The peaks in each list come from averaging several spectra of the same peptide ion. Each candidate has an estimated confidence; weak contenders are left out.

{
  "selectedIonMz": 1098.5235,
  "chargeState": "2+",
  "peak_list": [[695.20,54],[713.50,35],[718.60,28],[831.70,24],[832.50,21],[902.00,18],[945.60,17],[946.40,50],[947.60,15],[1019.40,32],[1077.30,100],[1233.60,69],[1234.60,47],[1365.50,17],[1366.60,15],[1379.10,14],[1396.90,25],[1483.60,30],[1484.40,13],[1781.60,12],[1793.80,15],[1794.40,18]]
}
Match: TGPFYFSYTWDLTNSLQR, highly likely, 90%
Share of listed intensity explained: 73%; Cleavages seen: 8 of 17; Source protein: Uncharacterized protein C19F5.03 (SPBC19F5.03, O60162); Taxon: Schizosaccharomyces pombe
Fragment assignments: 718.60 = y_6, 831.70 = y_7, 946.40 = y_8, 1233.60 = y_10, 1396.90 = y_11, 1483.60 = y_12, 1793.80 = y_14, 1019.40 = y_16²⁺, 713.50 = b_6, 1365.50 = b_11, 695.20 = b_6-H2O, 945.60 = b_8-H2O, 947.60 = y_8+i, 1234.60 = y_10+i, 1366.60 = b_11+i, 1484.40 = y_12+i

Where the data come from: The sample originates from Schizosaccharomyces pombe. Peptide fragmentation: CID. The fragment scans are low resolution (about ±0.5 m/z).